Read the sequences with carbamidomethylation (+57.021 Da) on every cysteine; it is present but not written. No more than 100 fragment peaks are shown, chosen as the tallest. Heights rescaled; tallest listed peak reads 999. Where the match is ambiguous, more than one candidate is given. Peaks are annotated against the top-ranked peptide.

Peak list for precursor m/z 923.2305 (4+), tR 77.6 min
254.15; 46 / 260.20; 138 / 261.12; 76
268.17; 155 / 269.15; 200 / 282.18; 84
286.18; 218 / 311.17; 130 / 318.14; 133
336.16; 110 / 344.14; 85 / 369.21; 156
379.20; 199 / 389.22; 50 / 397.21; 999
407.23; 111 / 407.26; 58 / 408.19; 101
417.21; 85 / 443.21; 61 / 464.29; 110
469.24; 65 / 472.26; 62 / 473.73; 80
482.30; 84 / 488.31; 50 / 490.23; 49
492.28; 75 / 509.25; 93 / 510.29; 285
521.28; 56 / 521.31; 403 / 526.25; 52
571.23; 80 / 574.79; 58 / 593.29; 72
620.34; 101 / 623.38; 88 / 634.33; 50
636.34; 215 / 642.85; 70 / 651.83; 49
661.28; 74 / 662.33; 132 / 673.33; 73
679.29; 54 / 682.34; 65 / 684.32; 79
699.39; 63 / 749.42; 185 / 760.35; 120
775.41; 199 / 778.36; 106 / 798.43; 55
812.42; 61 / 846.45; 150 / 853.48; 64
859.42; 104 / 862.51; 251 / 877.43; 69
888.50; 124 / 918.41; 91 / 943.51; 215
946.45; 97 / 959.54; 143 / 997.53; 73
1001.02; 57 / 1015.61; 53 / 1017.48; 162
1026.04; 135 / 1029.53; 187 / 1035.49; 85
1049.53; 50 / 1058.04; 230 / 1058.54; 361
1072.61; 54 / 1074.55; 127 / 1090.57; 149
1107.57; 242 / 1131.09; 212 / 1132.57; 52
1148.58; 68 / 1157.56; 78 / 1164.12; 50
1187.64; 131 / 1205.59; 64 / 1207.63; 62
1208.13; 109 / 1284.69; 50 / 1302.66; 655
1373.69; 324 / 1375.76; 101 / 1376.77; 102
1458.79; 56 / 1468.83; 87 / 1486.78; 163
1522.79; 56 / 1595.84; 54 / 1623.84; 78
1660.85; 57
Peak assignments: 260.20 is y2 +LK, 407.26 is y3 +F, 464.29 is y4 +G, 521.31 is y5 +G, 636.34 is y6 +D, 749.42 is y7 +L, 862.51 is y8 +L, 1375.76 is y13, 1522.79 is y14 +M(ox), 1029.53 is y19(2+), 1058.04 is y20(2+) +G, 1107.57 is y21(2+) +V, 1164.12 is y22(2+) +L, 1207.63 is y23(2+) +S, 336.16 is b3 +YAT, 679.29 is b6 +VDE, 778.36 is b7 +V, 877.43 is b8 +V, 1035.49 is b10 +SA, 1148.58 is b11 +I, 1072.61 is y10-17, 1458.79 is y14-64, 1595.84 is y15-64, 997.53 is y19-64(2+), 1026.04 is y20-64(2+), 1049.53 is y20-17(2+), 318.14 is b3-18, 417.21 is b4-18, 661.28 is b6-18, 760.35 is b7-18, 859.42 is b8-18, 946.45 is b9-18, 1017.48 is b10-18, 254.15 is int. VGP, 268.17 is int. VVS-18, 286.18 is int. VVS, 344.14 is int. VDE, 443.21 is int. VDEV, 1058.54 is y20(2+) M+1, 1208.13 is y23(2+) M+1, 1376.77 is y13 M+1
Sequence: YATVDEVVSAIQSLVGPMVAHM(ox)TGQNILLDGGFLK, probability 0.85; YATVDEVVSAIQSLVGPM(ox)VAHMTGQNILLDGGFLK, probability 0.15
The doubt is over which residue is modified.
Chemical formula: C164H265N41O51S2
Mass error: +2.3 ppm
Explained intensity: 41%
Cleavages seen: 20 of 34
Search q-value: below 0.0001
From protein: Short chain dehydrogenase (VSAL_p840_70, B6ET41)
Species: Aliivibrio salmonicida
Precursor neutral mass: 3688.893 Da

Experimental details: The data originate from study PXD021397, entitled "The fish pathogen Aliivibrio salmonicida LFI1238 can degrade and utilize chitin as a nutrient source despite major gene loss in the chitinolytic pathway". Taxon: Aliivibrio salmonicida LFI1238. The sample: strain: LFI1238; medium: minimal medium with 1% beta-chitin as sole carbon source; time: mid-exponential phase. The protease used was trypsin. The instrument was Q Exactive, and the fragmentation method was HCD.